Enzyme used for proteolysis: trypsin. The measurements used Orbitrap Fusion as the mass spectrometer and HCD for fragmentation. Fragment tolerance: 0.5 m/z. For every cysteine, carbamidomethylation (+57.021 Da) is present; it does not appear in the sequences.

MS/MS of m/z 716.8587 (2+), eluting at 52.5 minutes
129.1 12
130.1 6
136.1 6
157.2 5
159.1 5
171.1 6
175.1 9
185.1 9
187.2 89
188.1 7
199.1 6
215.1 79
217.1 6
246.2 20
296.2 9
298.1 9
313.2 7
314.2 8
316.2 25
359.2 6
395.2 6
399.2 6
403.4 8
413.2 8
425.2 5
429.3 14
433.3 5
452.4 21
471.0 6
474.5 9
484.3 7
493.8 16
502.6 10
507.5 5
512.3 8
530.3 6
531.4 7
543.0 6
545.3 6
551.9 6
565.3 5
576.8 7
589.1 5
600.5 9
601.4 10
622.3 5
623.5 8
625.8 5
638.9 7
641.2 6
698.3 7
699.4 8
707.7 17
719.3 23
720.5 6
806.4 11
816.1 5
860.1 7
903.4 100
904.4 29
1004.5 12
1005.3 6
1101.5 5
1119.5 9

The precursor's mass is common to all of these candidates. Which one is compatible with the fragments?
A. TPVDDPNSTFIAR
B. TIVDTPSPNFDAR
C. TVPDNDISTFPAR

The answer is B. Ion types: b and y; matched: 7 for A, 15 for B and 4 for C.

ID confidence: firm
Fragment matches:
- 903.4: y8
- 187.2: a2
- 215.1: b2
- 904.4: y8 isotope
- 719.3: y6
- 452.4: y8^2+
- 246.2: y2
- 707.7: parent-18^2+
- 493.8: y9-18^2+
- 429.3: b4
- 1004.5: y9
- 806.4: y7
- 502.6: y9^2+
- 175.1: y1
- 296.2: b3-18
- 1119.5: y10
- 512.3: b5-18
- 314.2: b3
- 530.3: b5
- 720.5: y6 isotope
- 622.3: y5
- 1101.5: y10-18
- 157.2: y1-18